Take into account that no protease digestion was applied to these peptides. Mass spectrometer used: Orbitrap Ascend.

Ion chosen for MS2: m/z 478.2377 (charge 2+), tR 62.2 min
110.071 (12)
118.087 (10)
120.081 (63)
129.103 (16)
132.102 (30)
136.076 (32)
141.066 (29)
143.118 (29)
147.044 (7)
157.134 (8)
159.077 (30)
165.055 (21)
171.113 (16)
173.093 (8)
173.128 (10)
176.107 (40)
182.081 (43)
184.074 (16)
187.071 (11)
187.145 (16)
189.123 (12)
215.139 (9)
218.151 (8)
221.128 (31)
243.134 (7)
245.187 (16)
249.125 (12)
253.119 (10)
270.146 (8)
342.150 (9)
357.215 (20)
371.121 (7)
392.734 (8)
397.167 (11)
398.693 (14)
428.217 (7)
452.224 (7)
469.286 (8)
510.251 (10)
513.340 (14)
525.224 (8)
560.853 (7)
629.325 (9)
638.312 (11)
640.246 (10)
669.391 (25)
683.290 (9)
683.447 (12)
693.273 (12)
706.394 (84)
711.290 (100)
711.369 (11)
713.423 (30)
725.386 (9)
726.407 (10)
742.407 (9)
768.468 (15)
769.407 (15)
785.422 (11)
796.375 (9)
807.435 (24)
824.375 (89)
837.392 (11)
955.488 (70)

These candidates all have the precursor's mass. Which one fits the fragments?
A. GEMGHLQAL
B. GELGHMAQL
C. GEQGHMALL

Answer: C
Ion types: b and y; matched: 4 for A, 4 for B and 7 for C.

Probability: 0.90
Assignments: 132.102 -> y1, 245.187 -> y2, 769.407 -> y7, 187.071 -> b2, 640.246 -> b6, 711.290 -> b7, 824.375 -> b8, 693.273 -> b7-H2O, 159.077 -> a2, 683.290 -> a7, 796.375 -> a8, 397.167 -> int GHMA, 110.071 -> immonium H